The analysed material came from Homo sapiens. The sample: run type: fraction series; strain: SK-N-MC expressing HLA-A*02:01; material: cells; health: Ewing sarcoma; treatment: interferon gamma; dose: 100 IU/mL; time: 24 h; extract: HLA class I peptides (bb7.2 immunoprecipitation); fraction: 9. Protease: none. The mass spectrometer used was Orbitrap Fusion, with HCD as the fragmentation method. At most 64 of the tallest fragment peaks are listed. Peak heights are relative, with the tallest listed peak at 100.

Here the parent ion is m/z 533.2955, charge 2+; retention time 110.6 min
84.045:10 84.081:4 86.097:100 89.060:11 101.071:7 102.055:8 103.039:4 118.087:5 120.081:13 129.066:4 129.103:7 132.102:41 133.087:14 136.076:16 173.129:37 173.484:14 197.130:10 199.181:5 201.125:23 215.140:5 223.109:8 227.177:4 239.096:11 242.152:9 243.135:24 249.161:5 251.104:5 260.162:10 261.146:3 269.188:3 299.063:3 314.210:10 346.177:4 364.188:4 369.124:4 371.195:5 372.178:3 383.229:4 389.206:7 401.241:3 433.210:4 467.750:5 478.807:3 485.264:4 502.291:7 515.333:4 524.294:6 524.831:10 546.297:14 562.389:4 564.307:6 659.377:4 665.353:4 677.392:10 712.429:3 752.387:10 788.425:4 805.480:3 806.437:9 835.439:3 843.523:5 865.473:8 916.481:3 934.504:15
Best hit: SLISYLEQI 0.99
Formula: C49H80N10O16 | Calculated mass: 1064.5754 Da | Matched intensity: 71% | From protein: Carboxypeptidase E (CPE, P16870) | Organism: Homo sapiens | Measured neutral mass: 1064.576 Da | Stretches of unproven order: S1-L2
Explained peaks:
- 84.045: imm E-18
- 86.097: imm L/I
- 101.071: imm Q
- 102.055: imm E
- 132.102: y1
- 136.076: imm Y
- 173.129: a2
- 199.181: internal LI-28
- 201.125: b2
- 223.109: internal SY-28
- 227.177: internal LI
- 242.152: y2-18
- 243.135: y2-17
- 251.104: internal SY
- 260.162: y2
- 314.210: b3
- 346.177: internal ISY-18
- 364.188: internal ISY
- 371.195: y3-18
- 372.178: y3-17
- 383.229: b4-18
- 389.206: y3
- 401.241: b4
- 485.264: y4-17
- 502.291: y4
- 524.294: parent-18^2+
- 546.297: b5-18
- 564.307: b5
- 659.377: b6-18
- 665.353: y5
- 677.392: b6
- 752.387: y6
- 788.425: b7-18
- 806.437: b7
- 865.473: y7
- 916.481: b8-18